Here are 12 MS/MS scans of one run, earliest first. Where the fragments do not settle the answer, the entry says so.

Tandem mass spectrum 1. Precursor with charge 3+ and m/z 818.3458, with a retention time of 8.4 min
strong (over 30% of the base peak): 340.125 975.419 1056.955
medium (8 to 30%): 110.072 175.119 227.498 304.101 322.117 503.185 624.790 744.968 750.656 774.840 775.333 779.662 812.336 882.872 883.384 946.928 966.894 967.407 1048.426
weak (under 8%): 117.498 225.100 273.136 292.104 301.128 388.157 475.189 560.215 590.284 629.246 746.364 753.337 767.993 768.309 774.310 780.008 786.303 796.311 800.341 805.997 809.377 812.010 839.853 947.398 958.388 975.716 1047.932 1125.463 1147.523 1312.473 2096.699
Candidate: DSHYGQSEGQDRDSHYGQTER via the M+1 peak
Match confidence: confident
Monoisotopic mass: 2451.0072 Da; Bond coverage: 11 of 20; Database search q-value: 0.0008; Precursor neutral mass: 2452.016 Da (M+1 peak)
Peak assignments:
mz,ion
975.419,y17^2
1056.955,y18^2
340.125,b3
750.656,y19^3
110.072,imm. H
322.117,b3-H2O
175.119,y1
624.790,y10^2
812.336,prec-NH3^3
503.185,b4
966.894,y17-NH3^2
1048.426,y18-NH3^2
882.872,y15^2
774.840,y13^2
779.662,y20^3
946.928,y16^2
812.010,prec-H2O^3
590.284,y5
225.100,internal SH
1125.463,y19^2
301.128,internal HY
1047.932,y18-H2O^2
273.136,internal HY-CO
560.215,b5
388.157,b7^2

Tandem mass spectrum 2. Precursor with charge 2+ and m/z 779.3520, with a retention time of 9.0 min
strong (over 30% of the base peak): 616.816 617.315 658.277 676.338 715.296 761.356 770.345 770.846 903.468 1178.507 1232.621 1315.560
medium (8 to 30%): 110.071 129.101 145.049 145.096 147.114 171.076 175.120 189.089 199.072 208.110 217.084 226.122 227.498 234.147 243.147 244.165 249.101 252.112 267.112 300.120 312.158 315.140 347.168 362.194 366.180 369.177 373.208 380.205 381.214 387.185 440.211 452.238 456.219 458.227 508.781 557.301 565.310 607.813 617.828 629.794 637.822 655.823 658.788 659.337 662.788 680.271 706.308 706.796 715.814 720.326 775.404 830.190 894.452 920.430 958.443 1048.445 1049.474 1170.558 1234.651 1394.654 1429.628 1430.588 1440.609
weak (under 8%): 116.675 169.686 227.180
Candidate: KNHEEEMKEFSK plus a sodium ion in place of a proton (+21.982 Da), site not determined
Match confidence: fairly confident
Precursor neutral mass: 1556.689 Da
Peak assignments:
mz,ion
715.296,y11^2
770.846,prec-NH3^2
1315.560,y10
770.345,prec-H2O^2
658.277,y10^2
1178.507,y9
129.101,y1-H2O
706.796,y11-NH3^2
1429.628,y11
110.071,imm. H
1049.474,y8
147.114,y1
706.308,b11^2
234.147,y2
662.788,b10^2
226.122,b2-NH3
362.194,b3-H2O
243.147,b2
1048.445,b8
920.430,y7
381.214,y3
380.205,b3

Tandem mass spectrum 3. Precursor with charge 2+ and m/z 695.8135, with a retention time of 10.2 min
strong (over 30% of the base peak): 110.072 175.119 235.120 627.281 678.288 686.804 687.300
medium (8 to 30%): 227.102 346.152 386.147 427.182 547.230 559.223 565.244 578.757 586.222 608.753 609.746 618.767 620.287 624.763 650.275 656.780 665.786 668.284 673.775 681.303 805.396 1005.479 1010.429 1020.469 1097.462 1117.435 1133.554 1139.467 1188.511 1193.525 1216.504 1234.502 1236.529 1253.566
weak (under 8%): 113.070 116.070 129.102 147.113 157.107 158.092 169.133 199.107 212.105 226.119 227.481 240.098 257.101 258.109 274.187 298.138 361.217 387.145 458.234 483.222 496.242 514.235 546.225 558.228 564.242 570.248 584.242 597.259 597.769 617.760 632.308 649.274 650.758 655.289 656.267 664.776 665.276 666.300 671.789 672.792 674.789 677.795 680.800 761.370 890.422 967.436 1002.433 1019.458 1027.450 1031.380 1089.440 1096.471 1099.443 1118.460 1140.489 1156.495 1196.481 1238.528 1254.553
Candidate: HPEAEMAQNSVR and a sodium ion in place of a proton (+21.982 Da), position not fixed by the fragments
Match confidence: fairly confident
Precursor neutral mass: 1389.612 Da
Peak assignments:
mz,ion
687.300,prec-NH3^2
686.804,prec-H2O^2
175.119,y1
110.072,imm. H
627.281,y11^2
235.120,b2
1236.529,y11-NH3
346.152,b3-H2O
1188.511,a11
1216.504,b11
805.396,y7
1139.467,y10-NH3
1010.429,y9-NH3
586.222,b5
1253.566,y11
227.102,internal PE
618.767,y11-NH3^2
578.757,y10^2
559.223,b10^2
608.753,b11^2
1117.435,b10
298.138,internal PEA
274.187,y2
157.107,y1-H2O
1156.495,y10
458.234,y4-NH3
1027.450,y9
514.235,y9^2
558.228,a5
361.217,y3
199.107,internal PE-CO
1089.440,a10
570.248,y10-NH3^2
1099.443,b10-H2O
158.092,y1-NH3

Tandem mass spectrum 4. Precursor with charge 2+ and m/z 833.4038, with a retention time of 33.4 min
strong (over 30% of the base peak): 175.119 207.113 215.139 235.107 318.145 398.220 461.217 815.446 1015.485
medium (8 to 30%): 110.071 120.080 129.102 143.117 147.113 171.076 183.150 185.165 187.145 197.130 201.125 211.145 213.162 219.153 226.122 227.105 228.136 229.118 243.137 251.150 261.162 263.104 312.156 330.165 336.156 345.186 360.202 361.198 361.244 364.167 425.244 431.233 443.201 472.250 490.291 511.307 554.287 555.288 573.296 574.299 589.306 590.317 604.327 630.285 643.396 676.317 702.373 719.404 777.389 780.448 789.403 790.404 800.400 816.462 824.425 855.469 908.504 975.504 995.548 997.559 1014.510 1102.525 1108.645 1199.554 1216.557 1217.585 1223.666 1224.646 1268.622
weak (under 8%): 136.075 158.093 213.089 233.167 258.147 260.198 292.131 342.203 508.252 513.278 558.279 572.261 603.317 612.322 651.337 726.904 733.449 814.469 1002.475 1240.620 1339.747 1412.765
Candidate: SFTINSPEISQPC[Carbamidomethyl]GK via the M+1 peak
Match confidence: confident
Monoisotopic mass: 1663.7876 Da; Bond coverage: 10 of 14; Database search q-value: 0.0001; Precursor neutral mass: 1664.793 Da (M+1 peak)
Peak assignments:
mz,ion
461.217,y4
1015.485,y9
318.145,b3-H2O
207.113,a2
235.107,b2
336.156,b3
1216.557,y11
1102.525,y10
120.080,imm. F
676.317,y6
129.102,y1-H2O
147.113,y1
330.165,internal EIS
431.233,b4-H2O
790.404,y7+i
312.156,internal EIS-H2O
364.167,y3
1199.554,y11-NH3
789.403,y7
508.252,y9^2
572.261,y5-NH3

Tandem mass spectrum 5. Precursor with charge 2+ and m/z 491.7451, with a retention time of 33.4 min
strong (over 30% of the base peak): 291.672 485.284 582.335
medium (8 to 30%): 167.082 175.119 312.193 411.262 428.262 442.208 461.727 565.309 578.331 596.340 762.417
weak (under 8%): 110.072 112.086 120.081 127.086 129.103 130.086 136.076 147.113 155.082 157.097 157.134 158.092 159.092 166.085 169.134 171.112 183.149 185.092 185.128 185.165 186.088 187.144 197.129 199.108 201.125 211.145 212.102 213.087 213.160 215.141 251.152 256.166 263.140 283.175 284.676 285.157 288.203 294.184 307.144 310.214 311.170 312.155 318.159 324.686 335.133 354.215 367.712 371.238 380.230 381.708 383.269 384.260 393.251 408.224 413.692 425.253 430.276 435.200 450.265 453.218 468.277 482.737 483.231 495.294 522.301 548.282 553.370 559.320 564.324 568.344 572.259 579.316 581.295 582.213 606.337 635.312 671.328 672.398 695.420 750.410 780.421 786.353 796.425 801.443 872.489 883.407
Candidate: VPDVHGAC[Carbamidomethyl]K
Match confidence: fairly confident
Monoisotopic mass: 981.4702 Da; Bond coverage: 7 of 8; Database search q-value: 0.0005; Precursor neutral mass: 981.476 Da
Peak assignments:
mz,ion
442.208,y8^2
482.737,prec-H2O^2
483.231,prec-NH3^2
129.103,y1-H2O
786.353,y7
572.259,y5
435.200,y4
110.072,imm. H
883.407,y8
169.134,a2
307.144,y2
147.113,y1
671.328,y6
197.129,b2
312.155,b3
130.086,y1-NH3
548.282,b5

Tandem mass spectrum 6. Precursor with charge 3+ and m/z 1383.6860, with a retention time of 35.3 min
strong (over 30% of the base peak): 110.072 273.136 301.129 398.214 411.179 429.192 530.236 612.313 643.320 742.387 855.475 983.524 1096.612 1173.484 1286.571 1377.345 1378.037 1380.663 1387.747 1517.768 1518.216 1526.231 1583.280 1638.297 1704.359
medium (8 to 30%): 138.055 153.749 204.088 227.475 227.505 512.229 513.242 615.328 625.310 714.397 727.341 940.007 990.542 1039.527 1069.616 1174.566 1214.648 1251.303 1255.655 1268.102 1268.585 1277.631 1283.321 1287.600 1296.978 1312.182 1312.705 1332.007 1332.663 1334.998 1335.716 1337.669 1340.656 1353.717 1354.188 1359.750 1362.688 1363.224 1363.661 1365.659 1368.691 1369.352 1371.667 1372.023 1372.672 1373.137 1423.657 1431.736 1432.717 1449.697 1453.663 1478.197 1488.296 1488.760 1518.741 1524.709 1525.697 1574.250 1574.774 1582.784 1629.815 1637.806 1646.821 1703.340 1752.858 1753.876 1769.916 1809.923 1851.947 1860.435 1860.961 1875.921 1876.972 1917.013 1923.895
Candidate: HYQTLVIQLPGHPQHQTVTTTEITHLGTC[Carbamidomethyl]QDVN[Deamidated]HNK via the M+2 peak
Match confidence: fairly confident
Monoisotopic mass: 4146.0341 Da; Bond coverage: 20 of 35; Precursor neutral mass: 4148.036 Da (M+2 peak)
Peak assignments:
mz,ion
301.129,b2
742.387,b6
1526.231,y27^2
1096.612,b9
983.524,b8
1380.663,y24^2
398.214,y3
1173.484,y10
855.475,b7
273.136,a2
110.072,imm. H
643.320,b5
1377.345,prec-NH3^3
411.179,b3-H2O
1387.747,b12
1583.280,y28^2+i
1286.571,y11
612.313,y5
1638.297,b29-NH3^2
530.236,b4
429.192,b3
1703.340,y30^2
513.242,y4
625.310,b5-H2O
1524.709,y13
615.328,a5
1423.657,y12
1860.961,b16-NH3
1752.858,y31^2
1371.667,y24-H2O^2
512.229,b4-H2O
1359.750,a12
714.397,a6
1354.188,b24-NH3^2
1362.688,b24^2
1582.784,y28^2
1646.821,b29^2
727.341,y6
1637.806,b29-H2O^2
1312.182,b23^2
1268.102,y22^2
1268.585,y11-H2O
1574.250,y28-NH3^2
1353.717,b24-H2O^2
1255.655,b22^2

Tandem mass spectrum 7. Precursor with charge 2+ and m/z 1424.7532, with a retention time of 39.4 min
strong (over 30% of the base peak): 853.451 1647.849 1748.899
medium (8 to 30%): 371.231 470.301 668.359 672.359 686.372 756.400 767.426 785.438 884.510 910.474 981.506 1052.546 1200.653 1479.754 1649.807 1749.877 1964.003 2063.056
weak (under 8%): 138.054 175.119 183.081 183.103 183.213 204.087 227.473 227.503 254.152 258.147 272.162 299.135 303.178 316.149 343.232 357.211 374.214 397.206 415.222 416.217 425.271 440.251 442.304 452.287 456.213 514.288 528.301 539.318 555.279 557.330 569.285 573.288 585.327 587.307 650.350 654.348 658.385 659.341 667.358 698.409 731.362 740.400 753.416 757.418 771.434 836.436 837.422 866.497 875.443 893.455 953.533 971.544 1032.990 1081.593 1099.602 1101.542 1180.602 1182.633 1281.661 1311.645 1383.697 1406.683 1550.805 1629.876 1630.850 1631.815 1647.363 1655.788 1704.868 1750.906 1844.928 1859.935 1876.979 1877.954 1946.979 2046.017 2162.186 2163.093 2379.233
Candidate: LSAVVSEVVSQTPAPTTQAAGPPPSTAQR via the M+1 peak
Match confidence: confident
Monoisotopic mass: 2846.4774 Da; Bond coverage: 23 of 28; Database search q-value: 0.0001; Precursor neutral mass: 2847.492 Da (M+1 peak)
Peak assignments:
mz,ion
1647.849,y17
853.451,y8
1748.899,y18
910.474,y9
1479.754,y15
1964.003,y20
785.438,b8
668.359,b7-H2O
686.372,b7
981.506,y10
2063.056,y21
767.426,b8-H2O
756.400,y7
884.510,b9
470.301,b5
371.231,b4
1200.653,b12
1052.546,y11
659.341,y6
1876.979,y19
415.222,internal VVSE
175.119,y1
1281.661,y13
316.149,internal VSE
357.211,internal SAVV
1859.935,y19-NH3
254.152,b3-H2O
343.232,a4
866.497,b9-H2O
374.214,y3
836.436,y8-NH3
258.147,internal SAV
303.178,y2
1182.633,b12-H2O
971.544,b10
1180.602,y12
953.533,b10-H2O
442.304,a5
1550.805,y16
272.162,b3
416.217,internal VSQT
893.455,y9-NH3
539.318,b6-H2O
2046.017,y21-NH3
452.287,b5-H2O
1946.979,y20-NH3
1099.602,b11
1081.593,b11-H2O
557.330,b6

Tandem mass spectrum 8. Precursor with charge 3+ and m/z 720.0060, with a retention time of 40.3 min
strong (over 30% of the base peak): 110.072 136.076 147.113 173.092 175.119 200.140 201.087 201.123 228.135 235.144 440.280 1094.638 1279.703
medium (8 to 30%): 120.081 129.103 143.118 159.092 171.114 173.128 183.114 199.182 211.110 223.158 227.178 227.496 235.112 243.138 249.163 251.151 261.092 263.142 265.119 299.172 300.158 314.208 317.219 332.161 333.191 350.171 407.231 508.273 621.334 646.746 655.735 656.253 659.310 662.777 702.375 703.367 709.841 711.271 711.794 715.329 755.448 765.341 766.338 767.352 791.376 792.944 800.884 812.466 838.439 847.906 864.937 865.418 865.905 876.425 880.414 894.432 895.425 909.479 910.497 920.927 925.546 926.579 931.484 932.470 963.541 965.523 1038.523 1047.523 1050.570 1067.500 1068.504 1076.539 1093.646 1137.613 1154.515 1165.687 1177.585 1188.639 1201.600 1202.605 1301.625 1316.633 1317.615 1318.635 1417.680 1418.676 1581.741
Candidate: AEVQEGLEFMQHSEAHWK via the M+2 peak
Match confidence: tentative
Precursor neutral mass: 2156.996 Da (M+2 peak)
Peak assignments:
mz,ion
201.087,b2
173.092,a2
147.113,y1
110.072,imm. H
129.103,y1-H2O
333.191,y2
876.425,y7-H2O
120.081,imm. F
894.432,y7
1581.741,y13-H2O
300.158,b3
791.376,y13-H2O^2
159.092,imm. W
715.329,y11^2

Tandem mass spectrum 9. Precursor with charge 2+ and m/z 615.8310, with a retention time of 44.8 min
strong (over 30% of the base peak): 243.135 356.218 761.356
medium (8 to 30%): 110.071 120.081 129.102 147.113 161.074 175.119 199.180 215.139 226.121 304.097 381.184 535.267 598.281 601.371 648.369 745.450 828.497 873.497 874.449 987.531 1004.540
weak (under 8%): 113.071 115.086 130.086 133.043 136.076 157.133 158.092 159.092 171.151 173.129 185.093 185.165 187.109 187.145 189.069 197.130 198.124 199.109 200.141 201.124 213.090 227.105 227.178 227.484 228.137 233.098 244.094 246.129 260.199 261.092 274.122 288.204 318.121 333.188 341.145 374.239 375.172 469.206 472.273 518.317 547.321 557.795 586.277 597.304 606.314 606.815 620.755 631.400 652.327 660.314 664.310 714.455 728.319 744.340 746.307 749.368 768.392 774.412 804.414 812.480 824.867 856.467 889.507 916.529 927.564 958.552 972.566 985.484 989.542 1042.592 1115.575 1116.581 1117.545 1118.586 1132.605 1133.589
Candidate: GMDVNLGGLNLK
Match confidence: fairly confident
Monoisotopic mass: 1229.6438 Da; Bond coverage: 9 of 11; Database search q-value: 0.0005; Precursor neutral mass: 1229.647 Da
Peak assignments:
mz,ion
601.371,y6
304.097,b3
147.113,y1
828.497,y8
161.074,a2
129.102,y1-H2O
189.069,b2
260.199,y2
606.815,prec-H2O^2
744.340,b8
130.086,y1-NH3
374.239,y3
714.455,y7
1042.592,y10
927.564,y9
Probable co-eluting peptide: LELIPESLC[Carbamidomethyl]R (2+, m/z 615.33): y1 175.119, b2 243.135, b3 356.218, y4 535.267, y5 664.310, y7 874.449, y8 987.531, y9 1116.581

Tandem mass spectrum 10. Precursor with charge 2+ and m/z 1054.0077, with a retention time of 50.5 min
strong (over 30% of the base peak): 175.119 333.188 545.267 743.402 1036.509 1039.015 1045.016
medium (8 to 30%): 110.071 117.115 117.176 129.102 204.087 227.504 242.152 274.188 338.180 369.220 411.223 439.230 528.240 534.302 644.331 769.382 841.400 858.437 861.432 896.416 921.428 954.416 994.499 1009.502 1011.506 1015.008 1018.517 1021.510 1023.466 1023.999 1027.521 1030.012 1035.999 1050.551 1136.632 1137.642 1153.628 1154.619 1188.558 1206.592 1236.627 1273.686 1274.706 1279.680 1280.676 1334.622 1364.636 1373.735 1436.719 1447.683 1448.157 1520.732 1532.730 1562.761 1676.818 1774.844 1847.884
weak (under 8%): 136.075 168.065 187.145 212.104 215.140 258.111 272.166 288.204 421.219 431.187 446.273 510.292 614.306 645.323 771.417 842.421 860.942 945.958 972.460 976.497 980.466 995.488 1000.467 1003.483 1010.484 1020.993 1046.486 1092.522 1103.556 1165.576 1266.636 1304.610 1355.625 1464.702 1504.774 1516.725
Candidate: VASESISLEVPVDVVPDSAR, carrying a calcium ion in place of two protons (+37.947 Da) at an undetermined site
Match confidence: tentative
Precursor neutral mass: 2106.001 Da
Peak assignments:
mz,ion
333.188,y3
743.402,y7
1045.016,prec-H2O^2
175.119,y1
545.267,y5
528.240,y5-NH3
1562.761,b15
841.400,y8-NH3
1364.636,b13
858.437,y8
644.331,y6
1774.844,b17
411.223,internal VPVD
1153.628,y11
954.416,b9
1520.732,y14
431.187,y4-NH3
995.488,y19-H2O^2
510.292,internal PVDVV
860.942,y16^2

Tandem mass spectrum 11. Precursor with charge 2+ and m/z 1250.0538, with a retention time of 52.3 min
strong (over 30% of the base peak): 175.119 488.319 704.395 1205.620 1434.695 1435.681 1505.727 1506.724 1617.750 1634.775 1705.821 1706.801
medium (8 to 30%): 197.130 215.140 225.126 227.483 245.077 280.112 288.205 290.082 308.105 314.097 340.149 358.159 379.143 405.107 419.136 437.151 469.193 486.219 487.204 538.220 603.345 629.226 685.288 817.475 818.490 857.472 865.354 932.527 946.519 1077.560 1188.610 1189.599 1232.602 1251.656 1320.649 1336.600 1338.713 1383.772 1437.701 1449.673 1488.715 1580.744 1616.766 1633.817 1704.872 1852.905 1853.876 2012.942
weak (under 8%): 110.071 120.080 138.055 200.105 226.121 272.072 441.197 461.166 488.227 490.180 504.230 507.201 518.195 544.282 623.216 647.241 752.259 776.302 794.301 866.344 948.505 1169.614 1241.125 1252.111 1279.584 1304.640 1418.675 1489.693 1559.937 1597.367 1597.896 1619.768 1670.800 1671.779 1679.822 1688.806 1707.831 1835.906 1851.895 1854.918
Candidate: ELDEC[Carbamidomethyl]FAQAN[Deamidated]DQMEITDSLIR
Match confidence: fairly confident
Other possibilities: ELDEC[Carbamidomethyl]FAQ[Deamidated]ANDQMEITDSLIR (doubtful)
Same sequence; the site is what is uncertain.
Monoisotopic mass: 2498.0941 Da; Bond coverage: 17 of 20; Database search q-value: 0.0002; Precursor neutral mass: 2498.093 Da
Peak assignments (best match):
mz,ion
1506.724,y13
1435.681,y12
488.319,y4
1705.821,y15
704.395,y6
1634.775,y14
175.119,y1
1205.620,y10
1617.750,y14-NH3
817.475,y7
1320.649,y11
946.519,y8
245.077,internal DE
1852.905,y16
1077.560,y9
405.107,internal DEC[Carbamidomethyl]
1616.766,y14-H2O
603.345,y5
340.149,b3-H2O
469.193,b4-H2O
629.226,b5-H2O
487.204,b4
379.143,internal C[Carbamidomethyl]FA
290.082,internal EC[Carbamidomethyl]
419.136,internal EC[Carbamidomethyl]F-H2O
288.205,y2
215.140,a2
865.354,b7
437.151,internal EC[Carbamidomethyl]F
358.159,b3
280.112,internal C[Carbamidomethyl]F-CO
225.126,b2-H2O
1488.715,y13-H2O
2012.942,y17
308.105,internal C[Carbamidomethyl]F
1188.610,y10-NH3
647.241,b5
1418.675,y12-NH3
776.302,b6-H2O
1489.693,y13-NH3
200.105,internal AQ
794.301,b6
1688.806,y15-NH3
507.201,internal C[Carbamidomethyl]FAQ
272.072,internal EC[Carbamidomethyl]-H2O
518.195,internal LDEC[Carbamidomethyl]
120.080,imm. F

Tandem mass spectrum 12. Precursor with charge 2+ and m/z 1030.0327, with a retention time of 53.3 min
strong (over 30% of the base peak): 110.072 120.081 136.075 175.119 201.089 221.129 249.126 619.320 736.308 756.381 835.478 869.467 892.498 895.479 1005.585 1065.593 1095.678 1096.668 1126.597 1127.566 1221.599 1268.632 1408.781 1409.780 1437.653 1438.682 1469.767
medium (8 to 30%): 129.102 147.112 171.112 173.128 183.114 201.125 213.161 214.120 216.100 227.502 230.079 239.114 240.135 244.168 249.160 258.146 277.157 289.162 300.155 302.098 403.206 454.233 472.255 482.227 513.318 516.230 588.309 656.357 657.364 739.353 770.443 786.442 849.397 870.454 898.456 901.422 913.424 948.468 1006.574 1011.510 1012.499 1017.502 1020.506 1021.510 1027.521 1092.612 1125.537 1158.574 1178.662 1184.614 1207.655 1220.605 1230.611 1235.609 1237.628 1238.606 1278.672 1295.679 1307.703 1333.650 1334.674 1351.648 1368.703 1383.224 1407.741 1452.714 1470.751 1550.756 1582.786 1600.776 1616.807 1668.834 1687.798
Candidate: YLLTC[Carbamidomethyl]EWSLGPPQPGALR via the M+1 peak
Match confidence: confident
Monoisotopic mass: 2057.0404 Da; Bond coverage: 10 of 17; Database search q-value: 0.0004; Precursor neutral mass: 2058.051 Da (M+1 peak)
Peak assignments:
mz,ion
892.498,y9
835.478,y8
175.119,y1
1005.585,y10
136.075,imm. Y
1278.672,y12
1092.612,y11
1407.741,y13
1550.756,y14-NH3
513.318,y5
277.157,b2
249.160,a2
1668.834,y15
1020.506,prec-H2O^2

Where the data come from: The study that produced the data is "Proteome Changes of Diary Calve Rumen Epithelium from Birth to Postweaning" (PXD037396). Sample source (organism): Bos taurus. The study follows how the rumen epithelium of dairy calves changes in protein make-up from birth to after weaning. Male Holstein calves were sampled at day 0, 30, 60 and 90 of age, five per age. Their rumen epithelium was profiled by label-free shotgun proteomics. Recorded for this sample: strain: Holstein; material: rumen epithelium. Enzymatic digestion was performed using trypsin. Instrument and fragmentation method: Q Exactive HF, HCD.